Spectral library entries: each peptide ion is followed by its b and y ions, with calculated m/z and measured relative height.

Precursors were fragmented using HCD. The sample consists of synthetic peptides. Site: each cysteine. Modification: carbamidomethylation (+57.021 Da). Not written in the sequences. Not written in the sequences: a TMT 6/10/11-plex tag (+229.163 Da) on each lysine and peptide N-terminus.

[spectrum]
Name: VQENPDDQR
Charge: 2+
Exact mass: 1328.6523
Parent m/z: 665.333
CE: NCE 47
175.119 ... 33% (y1)
303.178 ... 100% (y2)
329.239 ... 27% (b1)
418.204 ... 12% (y3)
457.297 ... 20% (b2)
533.231 ... 2% (y4)
586.340 ... 19% (b3)
630.284 ... 7% (y5)
700.383 ... 13% (b4)
744.327 ... 4% (y6)

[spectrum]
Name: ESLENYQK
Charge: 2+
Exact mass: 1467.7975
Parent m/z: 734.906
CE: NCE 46
359.213 ... 98% (b1)
376.276 ... 48% (y1)
446.245 ... 100% (b2)
504.334 ... 28% (y2)
559.329 ... 45% (b3)
667.398 ... 17% (y3)
688.371 ... 63% (b4)
781.441 ... 14% (y4)
802.414 ... 50% (b5)
910.483 ... 6% (y5)
965.478 ... 11% (b6)
1023.567 ... 2% (y6)
1093.536 ... 4% (b7)
1110.599 ... 2% (y7)

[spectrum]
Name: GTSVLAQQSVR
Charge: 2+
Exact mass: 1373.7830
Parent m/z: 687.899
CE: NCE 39
175.119 ... 100% (y1)
274.187 ... 15% (y2)
287.192 ... 29% (b1)
361.219 ... 12% (y3)
388.239 ... 24% (b2)
475.271 ... 35% (b3)
489.278 ... 9% (y4)
574.340 ... 71% (b4)
617.337 ... 6% (y5)
687.424 ... 74% (b5)
758.461 ... 41% (b6)
801.458 ... 15% (y7)
886.520 ... 18% (b7)
900.526 ... 6% (y8)
987.558 ... 12% (y9)
1014.578 ... 6% (b8)
1088.606 ... 6% (y10)
1101.610 ... 6% (b9)
1200.679 ... 6% (b10)

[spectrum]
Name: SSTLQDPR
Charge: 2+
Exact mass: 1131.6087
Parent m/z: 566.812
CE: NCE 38
175.119 ... 12% (y1)
272.172 ... 100% (y2)
317.202 ... 3% (b1)
404.234 ... 3% (b2)
505.282 ... 5% (b3)
618.366 ... 4% (b4)
746.425 ... 4% (b5)
861.452 ... 37% (b6)

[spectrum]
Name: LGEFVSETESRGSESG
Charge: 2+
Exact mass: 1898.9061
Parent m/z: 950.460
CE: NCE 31
163.071 ... 3% (y2)
292.114 ... 3% (y3)
343.254 ... 93% (b1)
400.276 ... 25% (b2)
529.318 ... 86% (b3)
592.269 ... 5% (y6)
676.387 ... 59% (b4)
679.301 ... 100% (y7)
732.880 ... 51% (b11^2)
761.391 ... 8% (b12^2)
775.455 ... 61% (b5)
804.907 ... 13% (b13^2)
808.343 ... 10% (y8)
862.487 ... 23% (b6)
869.428 ... 80% (b14^2)
909.391 ... 43% (y9)
912.944 ... 21% (b15^2)
991.530 ... 43% (b7)
1038.433 ... 14% (y10)
1092.578 ... 19% (b8)
1125.465 ... 48% (y11)
1221.620 ... 49% (b9)
1224.534 ... 29% (y12)
1308.652 ... 10% (b10)
1371.602 ... 43% (y13)
1500.645 ... 11% (y14)
1557.666 ... 44% (y15)